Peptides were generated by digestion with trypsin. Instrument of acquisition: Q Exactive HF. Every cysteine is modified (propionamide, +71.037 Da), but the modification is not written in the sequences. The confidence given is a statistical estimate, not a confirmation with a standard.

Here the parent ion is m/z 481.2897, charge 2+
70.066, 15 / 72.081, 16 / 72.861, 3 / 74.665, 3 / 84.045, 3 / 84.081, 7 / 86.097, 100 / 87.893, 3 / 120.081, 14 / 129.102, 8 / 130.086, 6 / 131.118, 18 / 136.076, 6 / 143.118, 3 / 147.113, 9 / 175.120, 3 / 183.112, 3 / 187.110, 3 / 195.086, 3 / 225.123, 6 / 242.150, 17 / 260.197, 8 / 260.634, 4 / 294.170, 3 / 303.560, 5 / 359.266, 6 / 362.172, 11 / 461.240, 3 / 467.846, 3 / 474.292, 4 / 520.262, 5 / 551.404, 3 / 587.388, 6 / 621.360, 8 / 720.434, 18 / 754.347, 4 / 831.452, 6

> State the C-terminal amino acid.
Residue: lysine (K).

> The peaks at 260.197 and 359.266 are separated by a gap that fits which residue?
The spacing of 99.069 matches valine (V), whose residue mass is 99.068.

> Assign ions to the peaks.
147.113 -> y_1, 260.197 -> y_2, 359.266 -> y_3, 474.292 -> y_4, 621.360 -> y_5, 720.434 -> y_6, 242.150 -> b_2, 129.102 -> y_1-H2O, 130.086 -> y_1-NH3, 831.452 -> y_7-NH3, 225.123 -> b_2-NH3, 362.172 -> int. VFD, 461.240 -> int. VFDV, 72.081 -> immonium V, 84.045 -> immonium Q-NH3, 84.081 -> immonium K-NH3, 86.097 -> immonium L/I, 120.081 -> immonium F

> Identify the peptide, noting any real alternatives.
1. LQVFDVLK (99%)